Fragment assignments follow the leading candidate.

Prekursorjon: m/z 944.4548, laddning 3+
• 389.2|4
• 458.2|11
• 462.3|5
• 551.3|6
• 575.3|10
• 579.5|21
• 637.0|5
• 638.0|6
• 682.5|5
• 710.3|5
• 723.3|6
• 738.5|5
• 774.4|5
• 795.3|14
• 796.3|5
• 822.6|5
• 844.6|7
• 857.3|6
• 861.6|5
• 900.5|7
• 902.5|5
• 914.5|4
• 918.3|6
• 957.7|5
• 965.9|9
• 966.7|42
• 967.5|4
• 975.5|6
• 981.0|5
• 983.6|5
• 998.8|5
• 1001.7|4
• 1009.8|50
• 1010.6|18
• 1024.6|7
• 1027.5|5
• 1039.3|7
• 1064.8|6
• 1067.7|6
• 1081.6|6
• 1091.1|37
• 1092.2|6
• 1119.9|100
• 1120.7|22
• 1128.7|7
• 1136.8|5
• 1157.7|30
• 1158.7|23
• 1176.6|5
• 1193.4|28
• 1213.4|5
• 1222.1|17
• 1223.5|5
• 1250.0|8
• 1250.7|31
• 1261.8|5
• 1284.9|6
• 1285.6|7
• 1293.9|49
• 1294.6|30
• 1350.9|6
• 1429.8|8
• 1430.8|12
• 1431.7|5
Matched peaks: 389.2 -> b4, 551.3 -> y10++, 575.3 -> b6-H2O, 795.3 -> b8-H2O, 796.3 -> b8-H2O iso1, 844.6 -> y16++, 900.5 -> b9, 966.7 -> y18++, 1009.8 -> y19++, 1091.1 -> y20++, 1119.9 -> y21++, 1193.4 -> y22++ or b23-NH3++, 1222.1 -> y23++, 1250.0 -> b24++, 1250.7 -> y24++, 1293.9 -> y25++, 1350.9 -> y26++
ID: MLSGGFGYSPFLSITDGN(+0.98)MPATRPASR
Posterior probability: 0.75
Not ruled out: n/a
Neutral mass: 2830.343 Da

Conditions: The study's record names Mus musculus and Rattus norvegicus. Multi-epitope affinity purifications with many antibodies against synaptic proteins, using solubilized mouse brain membranes, were analysed by label-free MS to map trans-synaptic protein networks; IgG and target-knockout APs serve as negative controls. Knockdown of the tetraspanin T178B in cultured neurons tested its role in the Neurexin-T178-PTPR core module. The protease used was trypsin. Expect fragment mass errors of up to 0.5 m/z.